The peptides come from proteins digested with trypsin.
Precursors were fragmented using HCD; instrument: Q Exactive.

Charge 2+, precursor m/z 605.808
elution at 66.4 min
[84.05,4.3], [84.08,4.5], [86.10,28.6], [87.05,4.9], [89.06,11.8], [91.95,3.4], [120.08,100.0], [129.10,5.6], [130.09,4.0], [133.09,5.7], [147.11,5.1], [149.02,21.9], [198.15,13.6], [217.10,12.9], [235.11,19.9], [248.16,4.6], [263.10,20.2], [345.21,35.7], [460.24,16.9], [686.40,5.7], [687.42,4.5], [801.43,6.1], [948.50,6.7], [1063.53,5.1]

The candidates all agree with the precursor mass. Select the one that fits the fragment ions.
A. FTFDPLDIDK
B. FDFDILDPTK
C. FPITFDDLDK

B.

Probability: 99%
Matched peaks: 120.08 is immonium F, 345.21 is y3, 86.10 is immonium L/I, 263.10 is b2, 235.11 is a2, 460.24 is y4, 948.50 is y8, 801.43 is y7, 686.40 is y6, 129.10 is y1-H2O, 147.11 is y1, 1063.53 is y9, 248.16 is y2, 84.08 is immonium K-NH3, 130.09 is y1-NH3